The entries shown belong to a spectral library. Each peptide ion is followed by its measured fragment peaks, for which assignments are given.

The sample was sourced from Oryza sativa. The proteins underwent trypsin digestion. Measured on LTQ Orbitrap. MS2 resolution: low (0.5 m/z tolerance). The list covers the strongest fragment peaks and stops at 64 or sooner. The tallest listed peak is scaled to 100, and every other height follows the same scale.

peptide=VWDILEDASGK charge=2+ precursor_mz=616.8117
241.03 2
243.05 2
279.41 2
285.67 6
286.36 2
291.25 7 y3
323.20 3
347.44 2
358.09 4
362.24 3 y4
381.06 2
385.53 2
402.03 5
431.84 4
440.99 4
451.23 2
458.28 8
459.34 9 y5-H2O
476.04 6
477.33 13 y5
486.00 2
494.17 4
498.23 3
501.75 13
502.38 2
514.17 9 b4
516.20 100
526.05 2
545.44 2
548.72 2
567.30 2
568.06 3
569.81 2
572.22 7
581.97 3
593.80 2
594.97 2
598.06 9
598.87 11
599.48 6
600.38 2
606.26 17 y6
607.27 2 y6 isotope
660.36 2
665.68 5
688.46 3
718.69 5
719.48 9 y7
751.09 3
756.18 2 b6
777.52 1
814.37 4 y8-H2O
818.90 2
832.23 7
866.97 2
942.28 4 b8
947.43 30 y9
948.77 5
953.64 2
1011.55 7 b9-H2O
1085.54 2
1109.22 1
1133.21 6
1180.35 2
ID confidence: 99%

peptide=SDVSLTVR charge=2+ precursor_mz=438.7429
157.04 5 y1-H2O
175.11 7
203.10 16 b2
227.08 1
265.01 1
272.08 1
273.75 3
274.35 6
302.13 17 b3
319.99 1
328.84 1
337.76 9 y6^2+
344.12 1
348.14 2
370.71 2
371.37 10
375.25 38 y3
385.21 3
389.20 11 b4
420.95 6
429.86 35 precursor-H2O^2+
430.68 1
456.06 1
466.33 2
474.08 1
484.12 13 b5-H2O
488.47 32 y4
502.26 10 b5
529.30 4
557.44 4 y5-H2O
575.38 100 y5
585.16 2
599.43 1
603.36 5 b6
631.03 1
649.41 5
650.49 3
656.33 2
674.52 58 y6
684.29 3 b7-H2O
702.38 2 b7
ID confidence: 99%

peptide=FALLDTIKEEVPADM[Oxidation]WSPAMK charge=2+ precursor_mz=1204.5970
446.29 5 y4
528.15 2
533.32 2 y5
640.67 2
643.20 1 b6-H2O
661.34 2 b6
719.36 1 y6
746.45 1
756.11 4
757.36 2 b7-NH3
774.36 5 b7
802.38 6
815.33 2
848.39 2
866.28 8 y7
867.35 3 y7 isotope
902.74 1
916.46 2
925.00 2 y16^2+
928.45 3
1013.79 3
1021.14 2
1031.51 7 b9
1032.46 1 b9 isotope
1085.46 11
1086.40 4
1131.42 5
1132.42 2
1149.46 53 y10
1150.60 16 y10 isotope
1160.46 9 b10
1161.49 2 b10 isotope
1163.91 8
1172.87 100
1185.50 2
1186.58 5
1241.56 2 b11-H2O
1242.54 2 b11-NH3
1248.46 7 y11
1249.53 4 y11 isotope
1259.57 26 b11
1260.67 10 b11 isotope
1313.53 1
1356.66 2 b12
1359.62 2
1377.37 6 y12
1378.53 3 y12 isotope
1442.53 3
1488.44 3 y13-H2O
1506.56 13 y13
1507.58 4 y13 isotope
1524.62 2 b14-H2O
1542.65 13 b14
1543.69 7 b14 isotope
1570.74 4
1634.14 2
1634.87 15 y14
1635.77 6 y14 isotope
1848.67 1
1876.40 3
1899.80 3
1962.79 5 b17
1963.95 5
1965.02 1
ID confidence: 98%